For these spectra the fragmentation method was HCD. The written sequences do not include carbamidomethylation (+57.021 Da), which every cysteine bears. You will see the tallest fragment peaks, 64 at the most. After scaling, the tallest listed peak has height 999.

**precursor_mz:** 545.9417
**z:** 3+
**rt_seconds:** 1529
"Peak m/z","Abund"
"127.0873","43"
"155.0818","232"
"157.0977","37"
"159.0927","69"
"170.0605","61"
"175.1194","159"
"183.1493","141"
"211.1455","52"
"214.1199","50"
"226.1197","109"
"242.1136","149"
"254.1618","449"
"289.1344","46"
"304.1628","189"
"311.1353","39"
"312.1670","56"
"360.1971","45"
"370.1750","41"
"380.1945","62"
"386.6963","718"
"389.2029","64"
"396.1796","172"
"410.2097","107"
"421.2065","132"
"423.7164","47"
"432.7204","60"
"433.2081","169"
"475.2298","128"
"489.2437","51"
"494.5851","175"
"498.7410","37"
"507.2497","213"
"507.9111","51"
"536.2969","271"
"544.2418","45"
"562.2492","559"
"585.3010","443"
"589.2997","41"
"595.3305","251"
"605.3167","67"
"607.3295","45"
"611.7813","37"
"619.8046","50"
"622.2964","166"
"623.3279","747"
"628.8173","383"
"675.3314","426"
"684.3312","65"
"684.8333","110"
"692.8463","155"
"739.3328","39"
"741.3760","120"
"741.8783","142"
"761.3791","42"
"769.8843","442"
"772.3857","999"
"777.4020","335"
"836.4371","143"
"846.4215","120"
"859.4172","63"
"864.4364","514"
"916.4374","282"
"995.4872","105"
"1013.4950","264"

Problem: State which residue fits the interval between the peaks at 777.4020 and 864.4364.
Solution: The residue matching the gap of 87.0344 is serine (S), residue mass 87.0320.

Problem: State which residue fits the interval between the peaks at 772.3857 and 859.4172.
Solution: The two peaks differ by 87.0315; this matches serine (S), residue mass 87.0320.

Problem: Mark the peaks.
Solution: y1 +R = 175.12; y2 +E = 304.16; y3 +E = 433.21; y4 +E = 562.25; y5 +L = 675.33; y6 +P = 772.39; y6 2+ = 386.70; y7 +S = 859.42; y8 +G = 916.44; y9 +P = 1013.50; y9 2+ = 507.25; b2 +RP = 254.16; b5 +GPQ = 536.30; b6 +S = 623.33; b6 2+ = 312.17; b8 +PG = 777.40; b8 2+ = 389.20; b9 +S = 864.44; b9 2+ = 432.72; y4-H2O = 544.24; y7-H2O 2+ = 421.21; y9-H2O = 995.49; y9-NH3 2+ = 498.74; b6-H2O = 605.32; b9-H2O = 846.42; b9-H2O 2+ = 423.72; a6 = 595.33; a9 = 836.44; int PG-CO = 127.09; int PG = 155.08; int PL-CO = 183.15; int PL = 211.15; int PQ = 226.12; int SPG = 242.11; int GPQS = 370.18; int PGPQ = 380.19

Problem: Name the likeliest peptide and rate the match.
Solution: {"RPGPQSPGSPLEEER": "very strong"}

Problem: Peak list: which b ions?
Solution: b2, b5, b6, b8 and b9.

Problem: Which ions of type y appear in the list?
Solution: y1, y2, y3, y4, y5, y6, y7, y8 and y9.

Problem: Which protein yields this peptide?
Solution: Putative neutrophil cytosol factor 1B (NCF1B, A6NI72), residues 341 to 355 (shared; other genes: 2).